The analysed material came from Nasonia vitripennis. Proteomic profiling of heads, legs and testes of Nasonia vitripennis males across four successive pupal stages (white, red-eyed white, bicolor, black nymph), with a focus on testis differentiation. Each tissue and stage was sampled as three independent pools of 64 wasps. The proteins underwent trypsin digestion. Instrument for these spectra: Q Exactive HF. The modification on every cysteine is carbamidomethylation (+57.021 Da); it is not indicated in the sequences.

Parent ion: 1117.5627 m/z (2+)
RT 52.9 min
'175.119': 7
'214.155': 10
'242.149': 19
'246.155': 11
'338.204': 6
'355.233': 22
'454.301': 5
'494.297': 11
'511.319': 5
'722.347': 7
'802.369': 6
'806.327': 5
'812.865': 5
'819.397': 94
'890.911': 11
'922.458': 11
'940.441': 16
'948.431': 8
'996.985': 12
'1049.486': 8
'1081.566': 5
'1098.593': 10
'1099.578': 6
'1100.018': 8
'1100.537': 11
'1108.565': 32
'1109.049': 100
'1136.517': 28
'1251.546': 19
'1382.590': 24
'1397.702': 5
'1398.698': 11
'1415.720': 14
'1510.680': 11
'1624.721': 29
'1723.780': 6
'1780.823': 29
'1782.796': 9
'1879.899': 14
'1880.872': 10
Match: QLIVGVNKMDSTEPPYSEAR
ID confidence: confident, 99%
Alternative assignments: none
Mods: none | Monoisotopic mass: 2233.1049 Da | Precursor mass error: +2.7 ppm | Backbone bonds with an ion: 15 of 19 | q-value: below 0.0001 | Observed mass: 2233.111 Da
Assignments: y1 = 175.119, y2 = 246.155, y6 = 722.347, y7 = 819.397, y8 = 948.431, y9 = 1049.486, y10 = 1136.517, y11 = 1251.546, y12 = 1382.590, y13 = 1510.680, y14 = 1624.721, y14++ = 812.865, y15 = 1723.780, y16 = 1780.823, y16++ = 890.911, y17 = 1879.899, y17++ = 940.441, y18++ = 996.985, b2 = 242.149, b3 = 355.233, b4 = 454.301, b5 = 511.319, b10 = 1098.593, b13 = 1415.720, y7-NH3 = 802.369, b3-NH3 = 338.204, b5-NH3 = 494.297, b10-NH3 = 1081.566, b13-H2O = 1397.702, b13-NH3 = 1398.698, a2 = 214.155, prec-NH3++ = 1109.049